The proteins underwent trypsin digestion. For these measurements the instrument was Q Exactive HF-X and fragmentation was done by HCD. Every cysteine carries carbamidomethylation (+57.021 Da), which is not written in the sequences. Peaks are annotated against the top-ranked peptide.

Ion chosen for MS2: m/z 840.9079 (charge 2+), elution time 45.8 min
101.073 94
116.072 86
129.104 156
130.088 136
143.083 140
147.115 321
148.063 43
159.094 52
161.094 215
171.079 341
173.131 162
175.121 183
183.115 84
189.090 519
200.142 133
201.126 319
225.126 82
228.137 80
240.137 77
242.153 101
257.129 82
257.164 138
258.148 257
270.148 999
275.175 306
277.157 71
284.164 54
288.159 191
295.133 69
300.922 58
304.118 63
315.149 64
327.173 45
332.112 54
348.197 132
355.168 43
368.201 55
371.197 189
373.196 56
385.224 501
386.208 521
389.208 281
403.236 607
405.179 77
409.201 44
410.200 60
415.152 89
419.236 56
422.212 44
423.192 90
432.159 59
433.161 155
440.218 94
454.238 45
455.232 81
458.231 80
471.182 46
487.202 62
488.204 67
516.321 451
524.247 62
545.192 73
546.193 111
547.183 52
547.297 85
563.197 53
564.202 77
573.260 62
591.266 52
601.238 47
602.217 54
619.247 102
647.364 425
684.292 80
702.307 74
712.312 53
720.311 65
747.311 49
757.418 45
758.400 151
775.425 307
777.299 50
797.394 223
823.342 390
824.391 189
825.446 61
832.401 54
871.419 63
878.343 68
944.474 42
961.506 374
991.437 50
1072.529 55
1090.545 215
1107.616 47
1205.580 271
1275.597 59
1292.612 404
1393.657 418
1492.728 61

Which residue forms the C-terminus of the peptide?
The residue is lysine (K).

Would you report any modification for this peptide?
Negative.

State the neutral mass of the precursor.
Neutral mass: 1679.801 Da; formula: (m/z − 1.00728) × 2.

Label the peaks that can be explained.
101.07 -> imm Q | 129.10 -> y1-H2O | 130.09 -> y1-NH3 | 147.12 -> y1 | 159.09 -> imm W | 161.09 -> a2 | 171.08 -> b2-H2O | 173.13 -> internal TV-CO | 183.12 -> internal TV-H2O | 189.09 -> b2 | 201.13 -> internal TV | 242.15 -> internal IQ | 257.13 -> internal QQ | 257.16 -> y2-H2O | 258.15 -> y2-NH3 | 270.15 -> b3-H2O | 275.18 -> y2 | 288.16 -> b3 | 304.12 -> internal TSD | 315.15 -> internal WQ | 332.11 -> internal SDE | 371.20 -> b4-H2O | 373.20 -> internal QMI | 385.22 -> y3-H2O | 386.21 -> y3-NH3 | 389.21 -> b4 | 403.24 -> y3 | 433.16 -> internal TSDE | 458.23 -> b5-H2O | 516.32 -> y4 | 573.26 -> b6-H2O | 591.27 -> b6 | 647.36 -> y5 | 702.31 -> b7-H2O | 720.31 -> b7 | 758.40 -> y6-NH3 | 775.43 -> y6 | 797.39 -> y13(2+) | 832.40 -> p-NH3(2+) | 944.47 -> y7-NH3 | 961.51 -> y7 | 1090.55 -> y8 | 1205.58 -> y9 | 1275.60 -> y10-NH3 | 1292.61 -> y10 | 1393.66 -> y11 | 1492.73 -> y12

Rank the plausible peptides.
STVTSDEWQMIQQK (prob. 0.99)